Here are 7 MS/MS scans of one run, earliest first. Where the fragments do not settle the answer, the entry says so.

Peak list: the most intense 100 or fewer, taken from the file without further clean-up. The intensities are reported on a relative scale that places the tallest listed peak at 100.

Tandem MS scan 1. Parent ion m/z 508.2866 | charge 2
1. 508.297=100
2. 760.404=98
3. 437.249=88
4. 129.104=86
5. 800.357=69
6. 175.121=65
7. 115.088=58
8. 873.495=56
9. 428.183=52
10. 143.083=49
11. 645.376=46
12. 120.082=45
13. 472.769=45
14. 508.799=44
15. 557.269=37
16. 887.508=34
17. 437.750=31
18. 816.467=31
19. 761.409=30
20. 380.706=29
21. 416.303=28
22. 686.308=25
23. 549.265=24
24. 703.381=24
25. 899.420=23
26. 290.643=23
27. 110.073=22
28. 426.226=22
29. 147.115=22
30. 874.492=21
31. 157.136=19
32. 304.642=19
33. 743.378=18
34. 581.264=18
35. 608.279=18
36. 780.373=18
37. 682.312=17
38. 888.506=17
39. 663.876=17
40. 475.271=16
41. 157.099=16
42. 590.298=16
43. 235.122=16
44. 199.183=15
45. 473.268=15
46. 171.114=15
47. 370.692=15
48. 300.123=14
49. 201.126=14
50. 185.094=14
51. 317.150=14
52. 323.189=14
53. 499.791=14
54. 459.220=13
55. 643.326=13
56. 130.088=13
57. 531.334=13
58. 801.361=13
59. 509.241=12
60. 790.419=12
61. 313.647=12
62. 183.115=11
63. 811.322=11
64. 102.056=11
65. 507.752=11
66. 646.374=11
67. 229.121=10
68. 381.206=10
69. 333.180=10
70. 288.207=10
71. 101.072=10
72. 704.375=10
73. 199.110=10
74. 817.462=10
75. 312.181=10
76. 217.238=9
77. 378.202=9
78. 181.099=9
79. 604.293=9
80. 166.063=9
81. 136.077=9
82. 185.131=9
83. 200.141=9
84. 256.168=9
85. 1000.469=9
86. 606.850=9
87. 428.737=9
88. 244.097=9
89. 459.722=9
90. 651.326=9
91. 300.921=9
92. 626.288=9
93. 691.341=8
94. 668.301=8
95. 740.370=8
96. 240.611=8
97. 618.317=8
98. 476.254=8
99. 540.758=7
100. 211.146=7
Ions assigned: y1 at 175.121, y2 at 288.207, y3 at 416.303, y4 at 531.334, y5 at 645.376, y5++ at 323.189, y6 at 760.404, y6++ at 380.706, y7 at 873.495, y7++ at 437.249, y8++ at 472.769, b2 at 143.083, b3 at 256.168, y6-NH3 at 743.378, y7-NH3++ at 428.737, a2 at 115.088, y6++ isotope at 381.206, y7++ isotope at 437.750, y8++ isotope at 473.268, y5 isotope at 646.374, y6 isotope at 761.409, y7 isotope at 874.492
Best candidate: AALDNDKLR, 99%
Modified residues: none; Chemical formula: C42H74N14O15; Matched intensity: 35%; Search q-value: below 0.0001
Looks chimeric with: KAILNTAER (2+), giving b2 at 200.141, y4 at 476.254, y5 at 590.298, y6 at 703.381, y7 at 816.467, y8 at 887.508

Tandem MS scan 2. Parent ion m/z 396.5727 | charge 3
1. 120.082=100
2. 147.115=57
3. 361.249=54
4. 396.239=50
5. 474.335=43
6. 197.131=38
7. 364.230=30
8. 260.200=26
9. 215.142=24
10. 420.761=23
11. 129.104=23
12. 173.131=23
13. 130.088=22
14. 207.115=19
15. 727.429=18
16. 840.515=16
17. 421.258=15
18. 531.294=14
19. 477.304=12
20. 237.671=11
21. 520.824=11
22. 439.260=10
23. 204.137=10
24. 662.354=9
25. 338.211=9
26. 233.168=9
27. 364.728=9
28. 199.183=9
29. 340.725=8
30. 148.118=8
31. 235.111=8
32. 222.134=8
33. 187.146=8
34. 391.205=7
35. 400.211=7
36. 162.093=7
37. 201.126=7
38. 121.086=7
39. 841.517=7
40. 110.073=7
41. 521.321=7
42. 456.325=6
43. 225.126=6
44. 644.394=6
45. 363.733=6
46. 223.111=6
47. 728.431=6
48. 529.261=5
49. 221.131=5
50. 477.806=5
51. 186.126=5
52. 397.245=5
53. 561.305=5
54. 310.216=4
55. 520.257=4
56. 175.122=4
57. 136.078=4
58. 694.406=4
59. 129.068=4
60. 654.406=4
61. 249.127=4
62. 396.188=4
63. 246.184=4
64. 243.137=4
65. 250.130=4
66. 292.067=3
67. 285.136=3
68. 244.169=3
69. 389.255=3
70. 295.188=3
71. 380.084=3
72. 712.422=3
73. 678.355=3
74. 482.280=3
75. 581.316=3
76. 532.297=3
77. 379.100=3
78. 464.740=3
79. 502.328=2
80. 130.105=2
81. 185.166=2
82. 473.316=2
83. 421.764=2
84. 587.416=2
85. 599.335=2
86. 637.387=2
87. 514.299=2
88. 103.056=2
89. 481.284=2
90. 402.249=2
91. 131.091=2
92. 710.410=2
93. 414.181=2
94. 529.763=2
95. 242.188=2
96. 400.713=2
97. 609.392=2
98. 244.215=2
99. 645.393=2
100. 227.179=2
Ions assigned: y1 at 147.115, y2 at 204.137, y7 at 727.429, y8 at 840.515, y8++ at 420.761, y9++ at 477.304, y10++ at 520.824, b2 at 235.111, y1-H2O at 129.104, y1-NH3 at 130.088, y2-H2O at 186.126, y7-NH3 at 710.410, a2 at 207.115, immonium F at 120.082, immonium F isotope at 121.086, y1-H2O isotope at 130.105, y1-NH3 isotope at 131.091, y1 isotope at 148.118, y9++ isotope at 477.806, y10++ isotope at 521.321, y7 isotope at 728.431, y8 isotope at 841.517
Best candidate: FSIIGRPNVGK, 95%; else FSLIGRPNVGK, 5%
Leucine and isoleucine cannot be told apart here.
Modified residues: none; Chemical formula: C54H90N16O14; Matched intensity: 37%; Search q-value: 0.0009

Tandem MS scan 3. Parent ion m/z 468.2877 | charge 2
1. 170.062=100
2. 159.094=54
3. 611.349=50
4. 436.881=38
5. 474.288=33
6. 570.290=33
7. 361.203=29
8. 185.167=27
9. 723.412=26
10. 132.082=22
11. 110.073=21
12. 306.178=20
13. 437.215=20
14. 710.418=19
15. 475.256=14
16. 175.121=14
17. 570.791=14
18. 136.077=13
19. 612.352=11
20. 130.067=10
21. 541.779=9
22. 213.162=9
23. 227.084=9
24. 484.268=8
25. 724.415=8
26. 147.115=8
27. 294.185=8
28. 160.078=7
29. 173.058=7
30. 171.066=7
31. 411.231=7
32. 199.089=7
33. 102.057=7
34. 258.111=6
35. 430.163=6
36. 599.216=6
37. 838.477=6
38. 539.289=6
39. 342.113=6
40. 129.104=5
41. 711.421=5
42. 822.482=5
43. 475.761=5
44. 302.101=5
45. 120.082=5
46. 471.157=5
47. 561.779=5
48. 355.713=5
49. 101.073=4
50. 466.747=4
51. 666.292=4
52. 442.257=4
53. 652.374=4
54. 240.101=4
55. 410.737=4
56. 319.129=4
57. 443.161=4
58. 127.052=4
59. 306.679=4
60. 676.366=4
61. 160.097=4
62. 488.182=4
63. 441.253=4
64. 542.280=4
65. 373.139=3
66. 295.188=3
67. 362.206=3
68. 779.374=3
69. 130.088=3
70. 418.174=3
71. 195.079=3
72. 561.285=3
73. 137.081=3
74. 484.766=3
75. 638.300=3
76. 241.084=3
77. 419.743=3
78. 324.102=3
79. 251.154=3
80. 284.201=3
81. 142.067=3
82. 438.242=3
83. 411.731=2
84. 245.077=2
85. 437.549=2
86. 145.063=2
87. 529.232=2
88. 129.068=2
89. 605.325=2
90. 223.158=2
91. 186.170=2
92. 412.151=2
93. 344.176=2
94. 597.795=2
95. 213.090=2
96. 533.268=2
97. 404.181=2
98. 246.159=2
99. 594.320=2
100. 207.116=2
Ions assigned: y1 at 147.115, y2 at 294.185, y4 at 438.242, y5 at 539.289, y6 at 652.374, y7 at 723.412, y8 at 822.482, b2 at 213.162, b3 at 284.201, y1-H2O at 129.104, y1-NH3 at 130.088, a2 at 185.167, immonium F at 120.082, a2 isotope at 186.170, y2 isotope at 295.188, y7 isotope at 724.415
Best candidate: IVALTGSFK, 90%
Modified residues: none; Chemical formula: C44H74N10O12; Matched intensity: 14%; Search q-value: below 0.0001

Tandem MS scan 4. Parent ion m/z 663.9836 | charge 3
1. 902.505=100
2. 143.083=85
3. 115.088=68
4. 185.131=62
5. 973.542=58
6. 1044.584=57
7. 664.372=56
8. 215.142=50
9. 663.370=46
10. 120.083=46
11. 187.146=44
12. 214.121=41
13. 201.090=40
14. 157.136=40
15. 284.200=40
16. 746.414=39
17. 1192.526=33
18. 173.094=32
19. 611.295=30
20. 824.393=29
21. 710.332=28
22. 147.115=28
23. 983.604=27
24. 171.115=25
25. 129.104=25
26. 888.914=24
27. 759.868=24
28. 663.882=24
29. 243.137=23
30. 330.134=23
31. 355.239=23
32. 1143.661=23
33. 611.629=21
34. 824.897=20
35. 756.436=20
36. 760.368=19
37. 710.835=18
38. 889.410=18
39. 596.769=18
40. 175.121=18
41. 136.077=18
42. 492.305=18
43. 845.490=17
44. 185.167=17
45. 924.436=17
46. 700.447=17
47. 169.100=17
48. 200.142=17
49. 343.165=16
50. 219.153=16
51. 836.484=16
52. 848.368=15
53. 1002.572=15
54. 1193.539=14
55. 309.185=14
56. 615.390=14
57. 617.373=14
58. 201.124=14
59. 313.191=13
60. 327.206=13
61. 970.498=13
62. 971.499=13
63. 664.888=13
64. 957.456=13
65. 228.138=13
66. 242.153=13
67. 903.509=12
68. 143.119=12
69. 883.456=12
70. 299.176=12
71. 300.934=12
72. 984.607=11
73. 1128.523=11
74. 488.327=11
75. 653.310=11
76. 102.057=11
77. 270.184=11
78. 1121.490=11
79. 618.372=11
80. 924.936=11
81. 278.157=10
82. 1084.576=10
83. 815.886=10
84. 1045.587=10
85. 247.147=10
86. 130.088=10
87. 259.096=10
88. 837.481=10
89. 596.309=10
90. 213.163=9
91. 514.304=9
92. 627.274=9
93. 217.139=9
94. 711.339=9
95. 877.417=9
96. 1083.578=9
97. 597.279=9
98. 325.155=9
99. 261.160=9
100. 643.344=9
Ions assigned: y1 at 147.115, y2 at 278.157, y5 at 627.274, y7 at 877.417, y9 at 1121.490, y10 at 1192.526, y10++ at 596.769, y11++ at 653.310, y12++ at 710.332, y13++ at 759.868, y14++ at 824.393, y15++ at 888.914, y16++ at 924.436, b2 at 143.083, b3 at 214.121, b4 at 343.165, y1-H2O at 129.104, y1-NH3 at 130.088, y14-NH3++ at 815.886, b4-H2O at 325.155, a2 at 115.088, int(NIA) at 299.176, int(VNI) at 327.206, int(AEE) at 330.134, immonium E at 102.057, y12++ isotope at 710.835, y12++ 2nd isotope at 711.339, y13++ isotope at 760.368, y14++ isotope at 824.897, y15++ isotope at 889.410, y16++ isotope at 924.936, y10 isotope at 1193.539
Best candidate: AAAEEVNIAEDHIM[Oxidation]MAMK, 50%; else AAAEEVNIAEDHIMM[Oxidation]AMK, 50%
The fragments leave the site open.
Looks chimeric with: AIVAAGVEEVTIR (2+), giving y1 at 175.121, b2 at 185.131, b3 at 284.200, b4 at 355.239, y4 at 488.327, y5 at 617.373, y6 at 746.414, y8 at 902.505, y9 at 973.542, y10 at 1044.584

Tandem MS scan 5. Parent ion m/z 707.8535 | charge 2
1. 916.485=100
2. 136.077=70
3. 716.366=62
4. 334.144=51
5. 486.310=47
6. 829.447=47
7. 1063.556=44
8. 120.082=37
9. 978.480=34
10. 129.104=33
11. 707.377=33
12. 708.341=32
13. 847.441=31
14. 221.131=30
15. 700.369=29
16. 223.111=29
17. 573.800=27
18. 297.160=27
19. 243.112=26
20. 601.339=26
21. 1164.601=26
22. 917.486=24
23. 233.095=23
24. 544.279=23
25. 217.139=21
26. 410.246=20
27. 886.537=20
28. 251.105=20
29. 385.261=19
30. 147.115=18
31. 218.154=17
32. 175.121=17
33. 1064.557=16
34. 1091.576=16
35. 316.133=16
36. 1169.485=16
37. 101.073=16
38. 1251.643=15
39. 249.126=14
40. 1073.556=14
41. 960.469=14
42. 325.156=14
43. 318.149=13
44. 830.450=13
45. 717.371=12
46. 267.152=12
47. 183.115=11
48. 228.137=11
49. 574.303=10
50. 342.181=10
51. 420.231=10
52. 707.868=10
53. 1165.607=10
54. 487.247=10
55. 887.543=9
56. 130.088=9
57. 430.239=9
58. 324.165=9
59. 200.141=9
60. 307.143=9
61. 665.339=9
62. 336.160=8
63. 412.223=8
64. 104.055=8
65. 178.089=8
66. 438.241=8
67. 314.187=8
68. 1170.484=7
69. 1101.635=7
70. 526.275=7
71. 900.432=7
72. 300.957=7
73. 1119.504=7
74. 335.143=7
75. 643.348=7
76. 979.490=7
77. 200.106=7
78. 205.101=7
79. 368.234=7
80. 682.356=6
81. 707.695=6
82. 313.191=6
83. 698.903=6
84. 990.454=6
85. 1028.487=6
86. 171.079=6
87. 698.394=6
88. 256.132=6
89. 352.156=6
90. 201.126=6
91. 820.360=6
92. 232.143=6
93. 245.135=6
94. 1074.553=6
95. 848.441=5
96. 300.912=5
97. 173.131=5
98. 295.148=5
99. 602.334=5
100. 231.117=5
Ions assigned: y1 at 175.121, y3 at 385.261, y4 at 486.310, y5 at 601.339, y6 at 716.366, y7 at 829.447, y8 at 916.485, y9 at 1063.556, y10 at 1164.601, y11 at 1251.643, b2 at 251.105, b3 at 352.156, y3-NH3 at 368.234, y10-H2O++ at 573.800, b2-H2O at 233.095, b3-H2O at 334.144, a2 at 223.111, int(SI-CO) at 173.131, int(SI-H2O) at 183.115, int(SI) at 201.126, int(TF-CO) at 221.131, int(TF-H2O) at 231.117, int(TF) at 249.126, int(STF-H2O) at 318.149, int(STF) at 336.160, immonium F at 120.082, immonium Y at 136.077, y10-H2O++ isotope at 574.303, y6 isotope at 717.371, y7 isotope at 830.450, y8 isotope at 917.486, y9 isotope at 1064.557, y10 isotope at 1165.607
Best candidate: YSTFSIDDTPLR, 99%
Modified residues: none; Chemical formula: C63H95N15O22; Matched intensity: 51%; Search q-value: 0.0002

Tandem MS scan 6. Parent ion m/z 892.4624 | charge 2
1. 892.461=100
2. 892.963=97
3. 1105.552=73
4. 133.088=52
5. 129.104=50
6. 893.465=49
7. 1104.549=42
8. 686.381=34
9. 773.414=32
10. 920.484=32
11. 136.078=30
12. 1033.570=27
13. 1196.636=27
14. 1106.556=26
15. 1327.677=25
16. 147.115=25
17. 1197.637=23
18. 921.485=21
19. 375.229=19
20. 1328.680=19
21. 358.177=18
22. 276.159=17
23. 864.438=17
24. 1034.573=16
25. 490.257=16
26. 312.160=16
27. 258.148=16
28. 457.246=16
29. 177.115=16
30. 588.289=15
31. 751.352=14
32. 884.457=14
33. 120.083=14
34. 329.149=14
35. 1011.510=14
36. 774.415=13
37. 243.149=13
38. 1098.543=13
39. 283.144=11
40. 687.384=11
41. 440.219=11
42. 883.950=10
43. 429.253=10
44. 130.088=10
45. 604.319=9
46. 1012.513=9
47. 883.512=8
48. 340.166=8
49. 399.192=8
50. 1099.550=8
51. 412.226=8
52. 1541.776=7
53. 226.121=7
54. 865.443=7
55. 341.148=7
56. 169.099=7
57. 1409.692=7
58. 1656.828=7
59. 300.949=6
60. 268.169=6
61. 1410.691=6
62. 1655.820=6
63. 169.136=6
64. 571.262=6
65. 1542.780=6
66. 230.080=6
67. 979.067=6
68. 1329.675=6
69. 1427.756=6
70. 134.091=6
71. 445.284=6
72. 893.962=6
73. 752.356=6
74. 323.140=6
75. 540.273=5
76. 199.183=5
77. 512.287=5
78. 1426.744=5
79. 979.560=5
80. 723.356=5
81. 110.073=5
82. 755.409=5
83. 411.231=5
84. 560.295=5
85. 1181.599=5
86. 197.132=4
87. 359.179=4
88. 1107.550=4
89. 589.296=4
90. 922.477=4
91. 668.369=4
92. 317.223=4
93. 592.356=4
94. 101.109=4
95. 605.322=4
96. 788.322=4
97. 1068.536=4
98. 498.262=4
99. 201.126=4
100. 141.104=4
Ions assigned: y1 at 147.115, y2 at 276.159, y3 at 375.229, y4 at 490.257, y6 at 686.381, y7 at 773.414, y8 at 920.484, y9 at 1033.570, y10 at 1196.636, y11 at 1327.677, y12 at 1426.744, y13 at 1541.776, y14 at 1655.820, b2 at 243.149, b3 at 358.177, b4 at 457.246, b5 at 588.289, b6 at 751.352, b7 at 864.438, b8 at 1011.510, b9 at 1098.543, b12 at 1409.692, y1-H2O at 129.104, y1-NH3 at 130.088, y2-H2O at 258.148, y6-H2O at 668.369, y7-H2O at 755.409, b2-NH3 at 226.121, b3-H2O at 340.166, b3-NH3 at 341.148, b4-NH3 at 440.219, b5-NH3 at 571.262, a1 at 101.109, a4 at 429.253, a5 at 560.295, a6 at 723.356, p-NH3++ at 883.950, p++ at 892.461, int(PV-CO) at 169.136, int(PV) at 197.132, int(ND) at 230.080, int(PVD) at 312.160, int(NDV) at 329.149, int(SPVD) at 399.192, int(PVDV) at 411.231, int(PVDVE) at 540.273, immonium F at 120.083, immonium Y at 136.078, b3 isotope at 359.179, b5 isotope at 589.296, y6 isotope at 687.384, b6 isotope at 752.356, y7 isotope at 774.415, b7 isotope at 865.443, p-NH3++ isotope at 884.457, p++ isotope at 892.963, p++ 2nd isotope at 893.465, p++ 3rd isotope at 893.962, y8 isotope at 921.485, b8 isotope at 1012.513, y9 isotope at 1034.573, b9 isotope at 1099.550, y10 isotope at 1197.637, y11 isotope at 1328.680, y11 2nd isotope at 1329.675, b12 isotope at 1410.691, y12 isotope at 1427.756, y13 isotope at 1542.780, y14 isotope at 1656.828
Best candidate: KNDVMYLFSPVDVEK, 99%
Modified residues: none; Chemical formula: C81H126N18O25S; Matched intensity: 76%; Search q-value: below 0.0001

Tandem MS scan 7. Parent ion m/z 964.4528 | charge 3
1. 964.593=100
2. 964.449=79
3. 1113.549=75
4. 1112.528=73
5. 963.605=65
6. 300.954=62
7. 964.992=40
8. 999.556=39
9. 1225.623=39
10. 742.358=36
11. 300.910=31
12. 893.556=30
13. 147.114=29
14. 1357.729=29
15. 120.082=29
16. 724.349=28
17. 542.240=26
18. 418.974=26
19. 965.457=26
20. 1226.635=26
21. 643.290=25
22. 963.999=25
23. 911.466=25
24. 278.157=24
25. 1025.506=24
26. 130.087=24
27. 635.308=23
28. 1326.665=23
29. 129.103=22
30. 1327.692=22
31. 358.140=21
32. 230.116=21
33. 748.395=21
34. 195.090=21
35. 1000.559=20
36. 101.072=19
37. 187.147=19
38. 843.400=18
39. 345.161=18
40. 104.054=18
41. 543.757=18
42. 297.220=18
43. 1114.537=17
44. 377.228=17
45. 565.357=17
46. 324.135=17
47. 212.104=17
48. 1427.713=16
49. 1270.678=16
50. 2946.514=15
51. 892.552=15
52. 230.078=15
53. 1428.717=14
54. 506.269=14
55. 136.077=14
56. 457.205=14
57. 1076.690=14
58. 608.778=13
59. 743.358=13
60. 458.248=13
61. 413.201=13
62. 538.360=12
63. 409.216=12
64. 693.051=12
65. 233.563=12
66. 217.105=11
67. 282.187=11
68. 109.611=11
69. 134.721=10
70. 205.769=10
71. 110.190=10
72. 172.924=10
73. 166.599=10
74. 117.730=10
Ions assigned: y1 at 147.114, y2 at 278.157, y3 at 377.228, y4 at 506.269, y5 at 635.308, y6 at 748.395, y7 at 911.466, y8 at 1025.506, y9 at 1112.528, y10 at 1225.623, y11 at 1326.665, y12 at 1427.713, b2 at 195.090, b3 at 324.135, b5 at 542.240, y1-H2O at 129.103, y1-NH3 at 130.087, p+++ at 964.449, immonium Q at 101.072, immonium M at 104.054, immonium F at 120.082, immonium Y at 136.077, y10 isotope at 1226.635, y12 isotope at 1428.717
Best candidate: GHEFAAVTQNM[Oxidation]DM[Oxidation]TTLSNYLEEVMK, 90%
Modified residues: oxidation on M11 and oxidation on M13; Chemical formula: C122H191N31O44S3; Matched intensity: 36%; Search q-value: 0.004

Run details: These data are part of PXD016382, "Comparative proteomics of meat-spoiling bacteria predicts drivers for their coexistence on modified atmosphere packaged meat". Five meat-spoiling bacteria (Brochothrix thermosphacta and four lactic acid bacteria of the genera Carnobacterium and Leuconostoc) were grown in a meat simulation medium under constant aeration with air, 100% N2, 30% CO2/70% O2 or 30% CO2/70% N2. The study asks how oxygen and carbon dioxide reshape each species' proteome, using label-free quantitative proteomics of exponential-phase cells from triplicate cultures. Conditions of this sample: material: bacterial cells; medium: meat simulation medium; time: exponential growth phase. The protease used was trypsin. Data were collected with HCD fragmentation on Q Exactive HF-X.